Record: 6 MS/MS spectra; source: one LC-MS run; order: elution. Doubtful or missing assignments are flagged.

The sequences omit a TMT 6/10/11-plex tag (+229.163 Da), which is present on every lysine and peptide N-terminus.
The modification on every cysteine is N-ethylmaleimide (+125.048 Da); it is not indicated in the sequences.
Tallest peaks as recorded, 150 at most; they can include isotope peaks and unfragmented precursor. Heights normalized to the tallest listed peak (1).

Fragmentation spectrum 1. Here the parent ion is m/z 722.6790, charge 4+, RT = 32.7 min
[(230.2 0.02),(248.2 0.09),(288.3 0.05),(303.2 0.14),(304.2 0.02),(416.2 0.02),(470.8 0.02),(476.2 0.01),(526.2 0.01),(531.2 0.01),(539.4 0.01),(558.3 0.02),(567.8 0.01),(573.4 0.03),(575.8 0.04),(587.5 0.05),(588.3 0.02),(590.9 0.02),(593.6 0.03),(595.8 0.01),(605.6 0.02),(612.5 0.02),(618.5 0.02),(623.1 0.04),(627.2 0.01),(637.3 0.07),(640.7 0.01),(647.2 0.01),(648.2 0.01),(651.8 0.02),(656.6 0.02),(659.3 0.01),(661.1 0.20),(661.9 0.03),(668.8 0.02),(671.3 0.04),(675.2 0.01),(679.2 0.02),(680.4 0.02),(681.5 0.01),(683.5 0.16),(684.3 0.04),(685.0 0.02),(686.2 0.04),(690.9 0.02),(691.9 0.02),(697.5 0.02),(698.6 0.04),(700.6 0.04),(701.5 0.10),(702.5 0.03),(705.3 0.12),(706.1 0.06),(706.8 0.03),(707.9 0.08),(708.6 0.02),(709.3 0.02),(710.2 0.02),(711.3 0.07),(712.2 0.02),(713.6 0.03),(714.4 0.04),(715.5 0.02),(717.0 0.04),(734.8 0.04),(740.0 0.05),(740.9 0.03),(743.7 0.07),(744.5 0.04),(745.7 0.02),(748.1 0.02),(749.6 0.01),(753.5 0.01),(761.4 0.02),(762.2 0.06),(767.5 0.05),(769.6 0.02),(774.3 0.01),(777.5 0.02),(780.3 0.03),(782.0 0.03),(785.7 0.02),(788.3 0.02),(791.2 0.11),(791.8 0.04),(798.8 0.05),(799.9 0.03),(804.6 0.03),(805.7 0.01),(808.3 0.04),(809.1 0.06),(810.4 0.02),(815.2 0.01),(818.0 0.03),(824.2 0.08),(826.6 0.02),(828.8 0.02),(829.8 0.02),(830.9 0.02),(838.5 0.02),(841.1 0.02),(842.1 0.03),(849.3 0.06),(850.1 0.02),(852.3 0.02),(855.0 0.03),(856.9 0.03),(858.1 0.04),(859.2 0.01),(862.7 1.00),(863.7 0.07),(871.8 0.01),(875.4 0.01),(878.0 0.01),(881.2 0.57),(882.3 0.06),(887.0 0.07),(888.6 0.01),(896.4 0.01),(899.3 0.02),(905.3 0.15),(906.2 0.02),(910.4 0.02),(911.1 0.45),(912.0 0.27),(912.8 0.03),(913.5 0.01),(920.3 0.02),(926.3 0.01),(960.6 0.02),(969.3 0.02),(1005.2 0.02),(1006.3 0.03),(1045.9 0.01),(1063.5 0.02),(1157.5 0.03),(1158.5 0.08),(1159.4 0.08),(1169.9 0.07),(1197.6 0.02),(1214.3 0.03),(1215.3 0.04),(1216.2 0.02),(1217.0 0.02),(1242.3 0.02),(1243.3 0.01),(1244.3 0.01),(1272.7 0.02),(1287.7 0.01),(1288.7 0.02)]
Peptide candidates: no reliable match

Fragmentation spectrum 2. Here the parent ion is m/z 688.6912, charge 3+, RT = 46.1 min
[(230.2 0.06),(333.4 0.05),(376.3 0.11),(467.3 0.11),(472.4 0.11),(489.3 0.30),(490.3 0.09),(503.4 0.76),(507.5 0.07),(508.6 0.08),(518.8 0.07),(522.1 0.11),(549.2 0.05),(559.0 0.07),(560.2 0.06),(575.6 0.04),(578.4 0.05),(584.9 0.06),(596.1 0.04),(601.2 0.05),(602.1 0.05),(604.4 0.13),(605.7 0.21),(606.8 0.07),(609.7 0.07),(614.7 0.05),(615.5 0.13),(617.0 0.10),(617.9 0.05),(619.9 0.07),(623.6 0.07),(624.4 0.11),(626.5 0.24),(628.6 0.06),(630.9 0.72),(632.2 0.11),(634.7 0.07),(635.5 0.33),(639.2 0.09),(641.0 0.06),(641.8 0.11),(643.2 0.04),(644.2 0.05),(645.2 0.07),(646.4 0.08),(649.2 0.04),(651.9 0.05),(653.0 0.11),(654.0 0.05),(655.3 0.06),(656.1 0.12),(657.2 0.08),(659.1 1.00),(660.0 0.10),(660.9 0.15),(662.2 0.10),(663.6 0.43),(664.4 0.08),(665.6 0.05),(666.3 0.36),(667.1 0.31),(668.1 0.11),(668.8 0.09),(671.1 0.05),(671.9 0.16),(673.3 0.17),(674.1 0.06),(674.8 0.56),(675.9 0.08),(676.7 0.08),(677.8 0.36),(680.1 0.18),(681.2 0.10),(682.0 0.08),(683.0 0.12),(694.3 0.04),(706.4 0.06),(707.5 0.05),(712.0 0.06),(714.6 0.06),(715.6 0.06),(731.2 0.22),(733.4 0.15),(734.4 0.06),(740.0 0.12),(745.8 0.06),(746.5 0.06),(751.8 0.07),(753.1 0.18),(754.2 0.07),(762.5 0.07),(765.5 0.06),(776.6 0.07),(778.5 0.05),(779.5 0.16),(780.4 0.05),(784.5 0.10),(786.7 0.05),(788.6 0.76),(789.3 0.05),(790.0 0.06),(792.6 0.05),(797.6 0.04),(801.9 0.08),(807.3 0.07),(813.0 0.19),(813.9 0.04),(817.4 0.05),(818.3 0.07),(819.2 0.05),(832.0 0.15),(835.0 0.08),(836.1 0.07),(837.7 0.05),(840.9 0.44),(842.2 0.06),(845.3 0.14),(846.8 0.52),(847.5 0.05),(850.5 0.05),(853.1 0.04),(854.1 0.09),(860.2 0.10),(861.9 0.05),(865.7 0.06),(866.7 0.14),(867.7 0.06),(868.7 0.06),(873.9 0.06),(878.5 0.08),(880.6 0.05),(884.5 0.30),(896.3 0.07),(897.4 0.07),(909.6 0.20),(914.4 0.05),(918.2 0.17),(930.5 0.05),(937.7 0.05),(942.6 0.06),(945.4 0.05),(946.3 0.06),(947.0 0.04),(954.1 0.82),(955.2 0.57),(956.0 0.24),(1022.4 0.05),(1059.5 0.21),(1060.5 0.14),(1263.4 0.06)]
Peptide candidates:
1. FERPMDYYEDLK (probable)
Mass error: +3.8 ppm
Fragment assignments:
mz,ion
376.3,y1
489.3,y2
604.4,y3
733.4,y4
1059.5,y6
503.4,b6++
666.3,b8++
731.2,b9++
788.6,b10++
845.3,b11++
472.4,y2-NH3
683.0,p-H2O+++
490.3,y2 iso1
734.4,y4 iso1
1060.5,y6 iso1

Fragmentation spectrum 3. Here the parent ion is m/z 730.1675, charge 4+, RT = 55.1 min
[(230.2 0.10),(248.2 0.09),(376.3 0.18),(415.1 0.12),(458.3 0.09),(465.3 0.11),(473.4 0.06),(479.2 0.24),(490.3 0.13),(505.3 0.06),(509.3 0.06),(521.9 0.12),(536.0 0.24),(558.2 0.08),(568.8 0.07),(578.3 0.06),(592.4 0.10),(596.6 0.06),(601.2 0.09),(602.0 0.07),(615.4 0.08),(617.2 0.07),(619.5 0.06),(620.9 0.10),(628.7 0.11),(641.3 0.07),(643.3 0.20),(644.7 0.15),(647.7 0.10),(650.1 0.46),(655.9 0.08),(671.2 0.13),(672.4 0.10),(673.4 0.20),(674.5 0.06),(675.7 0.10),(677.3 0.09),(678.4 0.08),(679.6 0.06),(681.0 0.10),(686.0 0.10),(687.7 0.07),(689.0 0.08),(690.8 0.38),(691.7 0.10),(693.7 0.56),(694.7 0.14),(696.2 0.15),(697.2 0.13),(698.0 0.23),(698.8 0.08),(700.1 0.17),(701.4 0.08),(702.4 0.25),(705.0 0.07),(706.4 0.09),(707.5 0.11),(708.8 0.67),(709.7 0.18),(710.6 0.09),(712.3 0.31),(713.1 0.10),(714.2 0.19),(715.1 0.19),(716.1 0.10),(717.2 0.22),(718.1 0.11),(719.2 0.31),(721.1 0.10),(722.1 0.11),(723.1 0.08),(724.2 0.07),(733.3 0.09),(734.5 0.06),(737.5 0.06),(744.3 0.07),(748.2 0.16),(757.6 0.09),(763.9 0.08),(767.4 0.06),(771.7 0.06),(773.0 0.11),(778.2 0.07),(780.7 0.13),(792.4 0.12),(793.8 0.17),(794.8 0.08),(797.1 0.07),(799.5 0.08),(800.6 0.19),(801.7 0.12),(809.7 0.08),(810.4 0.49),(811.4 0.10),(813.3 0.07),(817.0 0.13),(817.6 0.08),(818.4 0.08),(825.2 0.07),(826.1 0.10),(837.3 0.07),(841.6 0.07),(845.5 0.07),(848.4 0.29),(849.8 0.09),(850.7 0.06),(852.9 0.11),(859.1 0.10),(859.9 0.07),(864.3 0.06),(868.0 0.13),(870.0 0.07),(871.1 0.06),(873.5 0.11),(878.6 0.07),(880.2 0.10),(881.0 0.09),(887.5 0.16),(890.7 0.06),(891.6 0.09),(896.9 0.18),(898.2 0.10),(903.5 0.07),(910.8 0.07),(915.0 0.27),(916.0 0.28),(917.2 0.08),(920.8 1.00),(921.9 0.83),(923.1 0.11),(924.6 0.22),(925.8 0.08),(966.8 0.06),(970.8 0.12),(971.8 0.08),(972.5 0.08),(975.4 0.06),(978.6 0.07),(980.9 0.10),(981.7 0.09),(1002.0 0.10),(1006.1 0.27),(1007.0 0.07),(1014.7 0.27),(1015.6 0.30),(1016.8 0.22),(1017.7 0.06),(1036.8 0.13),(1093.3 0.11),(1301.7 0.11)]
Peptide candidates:
1. LKEQLLDCKGEDGWNK (secure)
Mass error: +7.5 ppm
Fragment assignments:
mz,ion
376.3,y1
490.3,y2
733.3,y4
848.4,y5
810.4,y9++
868.0,y10++
924.6,y11++
536.0,b5++
592.4,b6++
650.1,b7++
690.8,b11+++
1093.3,b12++

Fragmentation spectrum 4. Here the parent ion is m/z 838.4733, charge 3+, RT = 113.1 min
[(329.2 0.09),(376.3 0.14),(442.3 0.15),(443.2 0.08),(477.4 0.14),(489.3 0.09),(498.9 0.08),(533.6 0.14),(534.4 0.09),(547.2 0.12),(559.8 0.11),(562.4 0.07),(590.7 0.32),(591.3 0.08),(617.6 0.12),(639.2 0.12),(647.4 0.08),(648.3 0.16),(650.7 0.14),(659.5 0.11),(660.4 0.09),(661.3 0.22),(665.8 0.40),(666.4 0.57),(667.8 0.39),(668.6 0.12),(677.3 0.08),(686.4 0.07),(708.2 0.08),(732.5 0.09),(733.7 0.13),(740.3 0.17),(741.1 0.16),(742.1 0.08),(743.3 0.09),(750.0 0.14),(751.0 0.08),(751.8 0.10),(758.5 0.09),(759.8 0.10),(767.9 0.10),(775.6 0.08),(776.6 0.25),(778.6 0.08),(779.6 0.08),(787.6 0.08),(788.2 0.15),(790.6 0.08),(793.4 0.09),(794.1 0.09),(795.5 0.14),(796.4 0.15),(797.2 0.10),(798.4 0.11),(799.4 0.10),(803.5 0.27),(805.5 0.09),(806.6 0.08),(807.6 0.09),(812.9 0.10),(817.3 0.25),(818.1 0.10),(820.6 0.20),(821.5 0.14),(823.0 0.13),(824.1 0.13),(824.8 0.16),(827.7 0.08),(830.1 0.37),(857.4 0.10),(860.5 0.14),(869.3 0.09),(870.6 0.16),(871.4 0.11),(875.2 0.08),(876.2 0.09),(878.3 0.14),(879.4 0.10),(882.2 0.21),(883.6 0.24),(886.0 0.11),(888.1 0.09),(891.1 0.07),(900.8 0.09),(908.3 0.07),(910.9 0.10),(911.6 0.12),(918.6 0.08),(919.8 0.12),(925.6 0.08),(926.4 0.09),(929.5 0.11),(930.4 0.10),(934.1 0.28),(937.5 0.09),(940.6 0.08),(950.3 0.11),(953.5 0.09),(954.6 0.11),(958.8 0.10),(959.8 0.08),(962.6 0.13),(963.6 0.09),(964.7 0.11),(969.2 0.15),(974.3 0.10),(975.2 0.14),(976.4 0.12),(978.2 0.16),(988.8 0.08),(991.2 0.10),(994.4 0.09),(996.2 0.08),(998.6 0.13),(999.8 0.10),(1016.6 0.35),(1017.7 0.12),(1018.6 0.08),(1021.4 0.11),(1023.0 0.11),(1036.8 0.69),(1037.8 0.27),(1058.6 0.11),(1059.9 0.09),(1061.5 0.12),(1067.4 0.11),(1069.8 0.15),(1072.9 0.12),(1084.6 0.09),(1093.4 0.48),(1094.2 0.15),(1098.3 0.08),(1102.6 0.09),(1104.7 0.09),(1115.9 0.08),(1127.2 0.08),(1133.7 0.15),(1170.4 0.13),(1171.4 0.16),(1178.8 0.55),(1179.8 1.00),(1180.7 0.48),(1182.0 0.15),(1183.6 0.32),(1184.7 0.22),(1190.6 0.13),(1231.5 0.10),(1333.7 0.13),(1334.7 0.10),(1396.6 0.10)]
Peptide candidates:
1. VLPFFERPDFQLFTGNK (probable)
Mass error: +3.8 ppm
Fragment assignments:
mz,ion
376.3,y1
547.2,y3
648.3,y4
795.5,y5
908.3,y6
1183.6,y8
776.6,y11++
1093.4,y16++
329.2,b1
442.3,b2
686.4,b4
962.6,b6
665.8,b9++
803.5,b11++
1069.8,b16++
778.6,y5-NH3
1036.8,y15++ or y7
963.6,b6 iso1
1184.7,y8 iso1

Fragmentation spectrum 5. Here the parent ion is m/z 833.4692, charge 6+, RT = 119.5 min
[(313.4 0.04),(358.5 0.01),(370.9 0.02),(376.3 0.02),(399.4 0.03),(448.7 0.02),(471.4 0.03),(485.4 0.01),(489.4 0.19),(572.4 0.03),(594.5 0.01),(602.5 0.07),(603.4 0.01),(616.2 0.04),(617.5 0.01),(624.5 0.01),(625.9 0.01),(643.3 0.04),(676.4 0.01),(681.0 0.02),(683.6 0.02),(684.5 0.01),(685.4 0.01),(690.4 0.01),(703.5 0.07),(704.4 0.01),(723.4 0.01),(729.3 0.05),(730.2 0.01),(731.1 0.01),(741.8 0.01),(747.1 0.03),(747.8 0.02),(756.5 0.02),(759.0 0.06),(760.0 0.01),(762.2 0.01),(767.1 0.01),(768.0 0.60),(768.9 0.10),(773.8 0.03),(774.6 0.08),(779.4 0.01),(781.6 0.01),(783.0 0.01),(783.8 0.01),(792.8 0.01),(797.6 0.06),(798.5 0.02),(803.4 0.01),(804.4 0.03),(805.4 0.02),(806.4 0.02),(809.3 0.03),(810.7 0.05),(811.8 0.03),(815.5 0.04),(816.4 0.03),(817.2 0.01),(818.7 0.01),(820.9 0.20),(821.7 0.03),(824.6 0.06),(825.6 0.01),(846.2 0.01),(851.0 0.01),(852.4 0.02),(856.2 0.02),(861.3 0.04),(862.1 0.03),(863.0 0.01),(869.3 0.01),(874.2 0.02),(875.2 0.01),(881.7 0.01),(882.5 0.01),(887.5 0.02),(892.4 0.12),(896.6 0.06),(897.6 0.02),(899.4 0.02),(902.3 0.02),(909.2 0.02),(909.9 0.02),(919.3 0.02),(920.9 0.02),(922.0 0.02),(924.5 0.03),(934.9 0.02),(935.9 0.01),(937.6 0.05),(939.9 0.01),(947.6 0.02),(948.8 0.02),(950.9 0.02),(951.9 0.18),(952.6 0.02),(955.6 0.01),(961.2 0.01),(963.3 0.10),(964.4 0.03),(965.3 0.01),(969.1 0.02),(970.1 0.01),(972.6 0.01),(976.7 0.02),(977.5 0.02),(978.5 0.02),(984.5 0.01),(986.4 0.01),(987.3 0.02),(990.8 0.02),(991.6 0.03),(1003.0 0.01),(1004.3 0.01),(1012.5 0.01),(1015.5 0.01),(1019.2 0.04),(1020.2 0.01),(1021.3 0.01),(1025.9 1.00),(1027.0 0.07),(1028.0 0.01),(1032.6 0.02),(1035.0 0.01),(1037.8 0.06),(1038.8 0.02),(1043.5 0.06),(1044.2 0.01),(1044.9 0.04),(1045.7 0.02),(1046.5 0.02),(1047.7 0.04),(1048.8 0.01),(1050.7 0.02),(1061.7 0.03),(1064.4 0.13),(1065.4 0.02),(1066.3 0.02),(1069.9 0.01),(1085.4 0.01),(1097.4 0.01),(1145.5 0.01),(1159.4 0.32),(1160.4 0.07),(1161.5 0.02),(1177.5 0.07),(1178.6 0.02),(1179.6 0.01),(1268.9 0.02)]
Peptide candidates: unidentified

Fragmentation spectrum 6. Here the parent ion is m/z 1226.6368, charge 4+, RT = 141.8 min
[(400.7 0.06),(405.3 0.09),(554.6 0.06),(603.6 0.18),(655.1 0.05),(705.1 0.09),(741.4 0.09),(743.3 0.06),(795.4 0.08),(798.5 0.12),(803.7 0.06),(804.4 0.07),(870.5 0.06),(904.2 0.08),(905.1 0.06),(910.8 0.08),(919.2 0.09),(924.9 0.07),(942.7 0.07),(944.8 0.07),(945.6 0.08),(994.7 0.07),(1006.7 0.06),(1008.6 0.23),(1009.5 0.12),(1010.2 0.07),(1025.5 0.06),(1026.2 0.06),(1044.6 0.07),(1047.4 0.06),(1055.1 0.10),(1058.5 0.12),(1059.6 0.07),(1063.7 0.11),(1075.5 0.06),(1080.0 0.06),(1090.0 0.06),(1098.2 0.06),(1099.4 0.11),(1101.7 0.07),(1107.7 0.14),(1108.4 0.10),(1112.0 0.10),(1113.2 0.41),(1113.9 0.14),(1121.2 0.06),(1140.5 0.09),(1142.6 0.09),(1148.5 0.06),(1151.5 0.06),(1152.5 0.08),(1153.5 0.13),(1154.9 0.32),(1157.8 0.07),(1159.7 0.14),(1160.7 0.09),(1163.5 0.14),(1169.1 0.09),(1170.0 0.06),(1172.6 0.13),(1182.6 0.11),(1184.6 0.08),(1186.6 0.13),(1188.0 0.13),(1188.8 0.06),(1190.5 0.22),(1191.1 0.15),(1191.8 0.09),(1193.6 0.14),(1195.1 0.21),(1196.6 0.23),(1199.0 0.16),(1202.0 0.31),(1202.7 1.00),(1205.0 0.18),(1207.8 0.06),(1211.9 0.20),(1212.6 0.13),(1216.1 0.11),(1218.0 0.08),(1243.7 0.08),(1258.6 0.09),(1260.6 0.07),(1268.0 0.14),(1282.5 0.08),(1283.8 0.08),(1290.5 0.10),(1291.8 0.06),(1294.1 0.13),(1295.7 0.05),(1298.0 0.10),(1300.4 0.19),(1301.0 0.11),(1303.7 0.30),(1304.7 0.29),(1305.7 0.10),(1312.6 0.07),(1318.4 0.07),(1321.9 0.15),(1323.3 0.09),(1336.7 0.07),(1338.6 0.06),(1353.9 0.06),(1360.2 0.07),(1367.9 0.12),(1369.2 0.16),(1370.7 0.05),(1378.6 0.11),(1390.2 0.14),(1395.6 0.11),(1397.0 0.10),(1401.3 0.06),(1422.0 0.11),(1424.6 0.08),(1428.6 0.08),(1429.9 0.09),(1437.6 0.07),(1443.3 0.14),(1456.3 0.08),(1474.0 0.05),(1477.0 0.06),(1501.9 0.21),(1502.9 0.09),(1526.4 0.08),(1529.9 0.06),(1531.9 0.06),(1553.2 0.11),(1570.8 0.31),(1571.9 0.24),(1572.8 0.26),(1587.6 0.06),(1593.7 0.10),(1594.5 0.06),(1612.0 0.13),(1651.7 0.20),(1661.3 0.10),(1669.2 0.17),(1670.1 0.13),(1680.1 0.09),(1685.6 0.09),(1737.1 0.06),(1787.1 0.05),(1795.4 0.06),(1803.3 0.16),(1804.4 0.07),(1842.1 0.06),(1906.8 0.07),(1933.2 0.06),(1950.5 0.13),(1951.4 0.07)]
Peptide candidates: no confident match

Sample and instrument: Taxonomy: Mus musculus. Digest: trypsin. Instrument and fragmentation method: LTQ Orbitrap Velos, CID. Low-resolution MS/MS; allow 0.5 m/z on fragment masses.